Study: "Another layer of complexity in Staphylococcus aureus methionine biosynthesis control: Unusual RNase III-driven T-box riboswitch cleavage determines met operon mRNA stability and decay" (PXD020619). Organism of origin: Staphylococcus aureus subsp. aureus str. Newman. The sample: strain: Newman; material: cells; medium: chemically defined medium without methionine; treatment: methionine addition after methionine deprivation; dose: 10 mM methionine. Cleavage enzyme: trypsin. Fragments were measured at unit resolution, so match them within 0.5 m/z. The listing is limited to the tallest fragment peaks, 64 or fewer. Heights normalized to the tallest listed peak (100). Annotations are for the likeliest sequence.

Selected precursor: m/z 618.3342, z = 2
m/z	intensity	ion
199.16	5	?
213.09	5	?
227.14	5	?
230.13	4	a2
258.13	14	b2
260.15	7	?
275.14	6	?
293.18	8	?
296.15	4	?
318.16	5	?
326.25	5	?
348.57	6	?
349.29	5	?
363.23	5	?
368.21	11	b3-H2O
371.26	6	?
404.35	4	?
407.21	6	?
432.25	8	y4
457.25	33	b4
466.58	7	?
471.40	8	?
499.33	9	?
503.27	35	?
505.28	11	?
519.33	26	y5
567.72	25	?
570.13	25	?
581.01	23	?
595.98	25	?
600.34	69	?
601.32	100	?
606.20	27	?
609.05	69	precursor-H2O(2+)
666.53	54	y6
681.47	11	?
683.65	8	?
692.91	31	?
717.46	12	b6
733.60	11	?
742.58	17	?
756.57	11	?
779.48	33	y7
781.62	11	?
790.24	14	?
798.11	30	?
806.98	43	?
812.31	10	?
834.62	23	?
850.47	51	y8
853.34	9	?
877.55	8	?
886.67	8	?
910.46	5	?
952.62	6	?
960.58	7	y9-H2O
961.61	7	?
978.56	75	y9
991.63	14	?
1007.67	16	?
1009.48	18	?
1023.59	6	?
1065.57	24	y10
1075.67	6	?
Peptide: (+57.02)-ISQALFSGDLK
Certainty: 0.80